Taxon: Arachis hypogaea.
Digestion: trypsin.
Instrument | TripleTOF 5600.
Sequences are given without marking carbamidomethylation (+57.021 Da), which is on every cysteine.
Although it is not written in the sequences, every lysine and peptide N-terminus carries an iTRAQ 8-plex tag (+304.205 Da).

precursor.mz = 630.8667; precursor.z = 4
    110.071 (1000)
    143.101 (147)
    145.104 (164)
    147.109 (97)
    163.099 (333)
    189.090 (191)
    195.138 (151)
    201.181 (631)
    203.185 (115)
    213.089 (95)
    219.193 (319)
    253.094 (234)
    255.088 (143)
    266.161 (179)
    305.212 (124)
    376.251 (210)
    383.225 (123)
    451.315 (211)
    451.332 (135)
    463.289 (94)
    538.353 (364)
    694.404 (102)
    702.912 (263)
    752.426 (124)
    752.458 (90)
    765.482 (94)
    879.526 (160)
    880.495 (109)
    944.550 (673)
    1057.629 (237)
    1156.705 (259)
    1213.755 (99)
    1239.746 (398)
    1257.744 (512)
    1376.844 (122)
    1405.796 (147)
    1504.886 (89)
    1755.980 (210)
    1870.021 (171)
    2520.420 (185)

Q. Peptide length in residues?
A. Residues: 17.

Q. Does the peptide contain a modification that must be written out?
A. No, nothing to report.

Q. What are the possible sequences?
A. ASIRPDIVTFVHDNISK (0.99)

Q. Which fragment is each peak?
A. 110.07 is H immonium | 213.09 is int(PD) | 253.09 is int(HD) | 305.21 is tag ion | 376.25 is b1+ | 451.32 is y1+ | 463.29 is b2+ | 538.35 is y2+ | 694.40 is b10-NH3++ | 702.91 is b10++ | 752.46 is b11++ | 765.48 is y4+ | 880.50 is y5+ | 944.55 is b6+ | 1057.63 is b7+ | 1156.71 is b8+ | 1239.75 is b9-H2O+ | 1257.74 is b9+ | 1755.98 is b13+ | 1870.02 is b14+

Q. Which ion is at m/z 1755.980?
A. m/z 1755.980 represents b13+, namely the first 13 residues (ASIRPDIVTFVHD), charge 1+.

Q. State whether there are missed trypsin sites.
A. It has none.